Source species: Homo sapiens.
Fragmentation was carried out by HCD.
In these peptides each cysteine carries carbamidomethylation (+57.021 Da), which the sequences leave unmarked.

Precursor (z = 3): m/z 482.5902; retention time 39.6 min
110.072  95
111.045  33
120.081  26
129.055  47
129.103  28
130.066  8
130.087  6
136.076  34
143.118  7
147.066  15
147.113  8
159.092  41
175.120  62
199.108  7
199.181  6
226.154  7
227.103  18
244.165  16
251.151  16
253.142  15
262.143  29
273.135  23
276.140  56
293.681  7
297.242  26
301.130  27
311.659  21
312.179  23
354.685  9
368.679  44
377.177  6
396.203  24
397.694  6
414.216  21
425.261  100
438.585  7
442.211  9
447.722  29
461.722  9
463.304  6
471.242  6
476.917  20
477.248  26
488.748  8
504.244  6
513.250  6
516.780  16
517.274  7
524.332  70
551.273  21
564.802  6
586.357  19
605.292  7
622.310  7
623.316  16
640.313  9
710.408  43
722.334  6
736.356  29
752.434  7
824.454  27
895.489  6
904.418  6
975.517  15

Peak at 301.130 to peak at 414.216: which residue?
Between the peaks lies a gap of 113.086, matching leucine or isoleucine (L/I), for which the residue mass is 113.084.

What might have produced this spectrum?
HYLHANWVLHR
Reliability: near certain

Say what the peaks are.
  110.072 Imm-H
  136.076 Imm-Y
  159.092 Imm-W
  175.120 y1
  251.151 int(LH)
  273.135 a2
  276.140 b4^2
  301.130 b2
  311.659 b5^2
  312.179 y2
  368.679 b6^2
  396.203 b3-H2O
  414.216 b3
  425.261 y3
  461.722 b7^2
  476.917 prec-NH3^3
  477.248 prec-NH3^3 iso1
  516.780 y8^2
  524.332 y4
  551.273 b4
  564.802 y9-NH3^2
  622.310 b5
  710.408 y5
  736.356 b6
  824.454 y6
  895.489 y7
  904.418 b7-H2O

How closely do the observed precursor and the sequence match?
Error in ppm: +0.8 (calculated m/z 482.5898).

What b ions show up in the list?
b2, b3, b4, b5, b6 and b7.

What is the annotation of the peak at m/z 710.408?
Ion: y5. m/z: 710.408. Corresponds to the last 5 residues (WVLHR), charge 1+.

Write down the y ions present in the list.
y1, y2, y3, y4, y5, y6, y7 and y8.